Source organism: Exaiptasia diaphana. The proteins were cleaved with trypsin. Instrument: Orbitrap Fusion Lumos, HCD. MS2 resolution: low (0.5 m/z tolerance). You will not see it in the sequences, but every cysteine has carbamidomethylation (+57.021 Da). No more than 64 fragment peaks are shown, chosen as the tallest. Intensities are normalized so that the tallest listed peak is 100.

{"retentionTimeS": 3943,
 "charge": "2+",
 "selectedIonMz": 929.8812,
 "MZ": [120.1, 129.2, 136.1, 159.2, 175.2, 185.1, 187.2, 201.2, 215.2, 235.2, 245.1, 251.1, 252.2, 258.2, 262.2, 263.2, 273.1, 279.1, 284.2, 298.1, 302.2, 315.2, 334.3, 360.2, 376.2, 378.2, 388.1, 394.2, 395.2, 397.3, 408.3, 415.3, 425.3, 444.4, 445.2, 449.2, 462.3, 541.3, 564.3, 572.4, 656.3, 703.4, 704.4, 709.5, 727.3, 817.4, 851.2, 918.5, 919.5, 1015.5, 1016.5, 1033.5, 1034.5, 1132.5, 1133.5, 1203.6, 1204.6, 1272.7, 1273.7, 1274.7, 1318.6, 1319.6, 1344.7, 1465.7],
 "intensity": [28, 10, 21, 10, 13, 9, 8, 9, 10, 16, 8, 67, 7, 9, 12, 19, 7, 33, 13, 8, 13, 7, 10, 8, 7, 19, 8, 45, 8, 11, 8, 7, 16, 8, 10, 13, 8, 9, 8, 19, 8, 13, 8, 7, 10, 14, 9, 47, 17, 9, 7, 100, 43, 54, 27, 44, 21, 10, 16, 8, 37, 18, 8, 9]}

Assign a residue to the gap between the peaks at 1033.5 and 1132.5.
Spacing 99.0 -> valine (V), residue mass 99.1.

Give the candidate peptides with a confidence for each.
#1 DYDFDAVDTNMFYSR | 99%

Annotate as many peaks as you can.
120.1 is imm F, 136.1 is imm Y, 175.2 is y1, 245.1 is y2-NH3, 251.1 is a2, 262.2 is y2, 279.1 is b2, 376.2 is b3-H2O, 394.2 is b3, 395.2 is b3 13C, 408.3 is y3-NH3, 425.3 is y3, 541.3 is b4, 572.4 is y4, 656.3 is b5, 703.4 is y5, 704.4 is y5 13C, 727.3 is b6, 817.4 is y6, 918.5 is y7, 919.5 is y7 13C, 1015.5 is y8-H2O, 1033.5 is y8, 1034.5 is y8 13C, 1132.5 is y9, 1133.5 is y9 13C, 1203.6 is y10, 1204.6 is y10 13C, 1318.6 is y11, 1319.6 is y11 13C, 1465.7 is y12

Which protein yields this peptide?
Uncharacterized protein (A0A913X0D8), residues 16 to 30 (not unique: other genes encoding it, 1).